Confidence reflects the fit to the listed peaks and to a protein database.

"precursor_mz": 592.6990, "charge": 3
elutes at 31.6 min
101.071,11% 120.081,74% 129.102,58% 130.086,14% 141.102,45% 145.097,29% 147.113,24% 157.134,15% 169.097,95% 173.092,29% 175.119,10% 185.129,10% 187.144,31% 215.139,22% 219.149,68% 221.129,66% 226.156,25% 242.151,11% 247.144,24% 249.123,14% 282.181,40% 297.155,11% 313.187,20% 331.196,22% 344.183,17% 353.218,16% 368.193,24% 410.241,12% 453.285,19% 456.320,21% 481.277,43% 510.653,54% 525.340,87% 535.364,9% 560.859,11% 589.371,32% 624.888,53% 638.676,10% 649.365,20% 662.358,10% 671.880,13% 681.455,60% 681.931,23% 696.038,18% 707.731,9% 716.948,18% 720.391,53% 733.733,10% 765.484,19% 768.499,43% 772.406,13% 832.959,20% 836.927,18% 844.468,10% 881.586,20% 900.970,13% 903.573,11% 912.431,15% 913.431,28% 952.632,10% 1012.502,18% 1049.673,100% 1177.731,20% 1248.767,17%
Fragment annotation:
m/z 147.113: y1
m/z 456.320: y4
m/z 768.499: y7
m/z 881.586: y8
m/z 1049.673: y10
m/z 525.340: y10^2+
m/z 560.859: y11^2+
m/z 1177.731: y12
m/z 589.371: y12^2+
m/z 1248.767: y13
m/z 624.888: y13^2+
m/z 716.948: y15^2+
m/z 510.653: y16^3+
m/z 247.144: b2
m/z 129.102: y1-18
m/z 130.086: y1-17
m/z 219.149: a2
m/z 141.102: internal PA-28
m/z 157.134: internal AI-28
m/z 169.097: internal PA
m/z 185.129: internal AI
m/z 226.156: internal PK
m/z 242.151: internal IAG
m/z 282.181: internal PAI
m/z 297.155: internal AGAP
m/z 313.187: internal SPK
m/z 353.218: internal PAIA
m/z 410.241: internal SPKP
m/z 481.277: internal PAIAGA
m/z 535.364: internal PKPLV
m/z 120.081: F immonium
Best hit: VFPAIAGAPALSPKPLVK (0.99)
Modifications: none | Calculated monoisotopic mass: 1775.0709 Da | Error: +2.4 ppm | Intensity explained: 61% | Bond coverage: 10 of 17 | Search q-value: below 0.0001 | From protein: Hyalurononglucosaminidase (Amuc_0052, B2ULA9) | Residues: 578-595 | Neutral mass: 1775.075 Da | Stretches of unproven order: V1-F2, A4-I5, P9-A10, S12-K14, P15-V17

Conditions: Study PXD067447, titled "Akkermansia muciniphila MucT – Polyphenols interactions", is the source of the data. organism=Akkermansia muciniphila ATCC BAA-835. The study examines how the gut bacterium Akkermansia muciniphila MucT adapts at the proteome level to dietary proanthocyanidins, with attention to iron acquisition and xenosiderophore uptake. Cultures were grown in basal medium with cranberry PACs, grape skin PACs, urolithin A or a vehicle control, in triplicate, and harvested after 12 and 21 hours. Sample details: strain: MucT (ATCC BAA-835); material: cells; medium: basal medium; treatment: vehicle control; time: 12 h. The digesting enzyme was trypsin. Fragment spectra were generated by HCD and measured on Orbitrap Exploris 480.